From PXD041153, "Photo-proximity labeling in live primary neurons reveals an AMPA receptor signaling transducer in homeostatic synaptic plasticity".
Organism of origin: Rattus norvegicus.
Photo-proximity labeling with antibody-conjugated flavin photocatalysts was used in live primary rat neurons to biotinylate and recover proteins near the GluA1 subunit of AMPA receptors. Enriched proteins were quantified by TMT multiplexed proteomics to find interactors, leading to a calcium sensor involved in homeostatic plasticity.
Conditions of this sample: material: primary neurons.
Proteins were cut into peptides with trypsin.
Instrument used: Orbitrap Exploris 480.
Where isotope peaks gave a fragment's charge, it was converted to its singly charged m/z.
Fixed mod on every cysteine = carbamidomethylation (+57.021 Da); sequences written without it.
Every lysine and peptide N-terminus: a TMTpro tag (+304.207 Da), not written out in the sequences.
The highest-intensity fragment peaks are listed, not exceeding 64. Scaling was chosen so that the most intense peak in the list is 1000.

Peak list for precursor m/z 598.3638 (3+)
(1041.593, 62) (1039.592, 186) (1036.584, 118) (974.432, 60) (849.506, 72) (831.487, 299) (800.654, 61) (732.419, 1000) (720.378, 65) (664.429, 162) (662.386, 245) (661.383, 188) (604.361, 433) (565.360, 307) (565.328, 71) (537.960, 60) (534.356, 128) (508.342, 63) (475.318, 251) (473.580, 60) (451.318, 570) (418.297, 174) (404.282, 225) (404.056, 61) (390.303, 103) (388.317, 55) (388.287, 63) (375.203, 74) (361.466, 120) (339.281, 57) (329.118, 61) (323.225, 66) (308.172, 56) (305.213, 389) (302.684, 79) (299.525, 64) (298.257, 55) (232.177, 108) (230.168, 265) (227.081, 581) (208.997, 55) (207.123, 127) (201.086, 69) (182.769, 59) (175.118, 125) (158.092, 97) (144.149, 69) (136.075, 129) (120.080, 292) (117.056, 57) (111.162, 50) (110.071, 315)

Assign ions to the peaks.
y1+ = 451.318; y2+ = 508.342; y3+ = 565.360; y6+ = 849.506; b3+ = 604.361; b4+ = 661.383; b6+ = 831.487; b8-NH3+ = 1041.593; tag ion = 305.213

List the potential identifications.
EGLGGLLNLGGGK - 99%

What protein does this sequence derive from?
Vomeromodulin (Bpifb9, Q63751), residues 180 to 192; it is shared, with other genes numbering 3.

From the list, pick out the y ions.
y1, y2, y3 and y6.

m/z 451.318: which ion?
The ion at m/z 451.318 is y1+, corresponding to the last residue (K), charge 1+.